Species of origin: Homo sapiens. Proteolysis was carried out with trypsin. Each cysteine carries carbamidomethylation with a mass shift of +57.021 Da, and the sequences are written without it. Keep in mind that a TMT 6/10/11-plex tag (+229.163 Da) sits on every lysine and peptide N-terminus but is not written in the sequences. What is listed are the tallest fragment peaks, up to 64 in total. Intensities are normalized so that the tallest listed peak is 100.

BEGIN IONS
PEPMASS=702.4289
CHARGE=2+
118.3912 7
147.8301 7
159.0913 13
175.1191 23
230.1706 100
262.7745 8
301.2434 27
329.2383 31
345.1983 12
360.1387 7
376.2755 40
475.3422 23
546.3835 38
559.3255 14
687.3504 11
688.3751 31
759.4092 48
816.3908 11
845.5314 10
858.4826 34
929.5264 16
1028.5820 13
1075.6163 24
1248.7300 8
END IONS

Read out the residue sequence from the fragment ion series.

The precursor m/z of 702.4289 at charge 2+ translates to a neutral mass of 1402.843 Da.

Reading from the C-terminal end, the y series starts at water plus a proton (19.018):
y1 376.2755: +357.2577 = K(+229.16)
y2 475.3422: +99.0667 = V
y3 546.3835: +71.0413 = A
y? 845.5314: +299.1479 = a gap that may be L/I + W (this step gives no order)
y? 1075.6163: +230.0849 = a gap that may be E + T (this step gives no order)
Going from the last y ion to the whole peptide (MH+): 328.23 = V with the terminal +229.16

Reading from the N-terminal end, the b series starts at a proton (1.007):
b1 329.2383: +328.2310 = V with the terminal +229.16
b3 559.3255: +230.0872 = a gap that may be E + T (this step gives no order)
b4 688.3751: +129.0496 = E
b5 759.4092: +71.0341 = A
b6 858.4826: +99.0734 = V
b7 929.5264: +71.0438 = A
b8 1028.5820: +99.0556 = V
Mass difference, last b ion to MH+ minus H2O: 357.26 = K(+229.16)

That gives V<230.0872>EAVAVK; these steps do not settle the rest.

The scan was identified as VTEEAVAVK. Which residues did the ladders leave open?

TE accounts for the 230.0872 gap (calc. 230.090).
The whole peptide comes to 1402.844 Da, against 1402.843 measured.

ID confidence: 99%
Fragment assignments: 230.1706 (tag ion) | 301.2434 (a1+) | 329.2383 (b1+) | 360.1387 (TEE internal) | 376.2755 (y1+) | 475.3422 (y2+) | 546.3835 (y3+) | 559.3255 (b3+) | 688.3751 (b4+) | 759.4092 (b5+) | 845.5314 (y6+) | 858.4826 (b6+) | 929.5264 (b7+) | 1028.5820 (b8+) | 1075.6163 (y8+)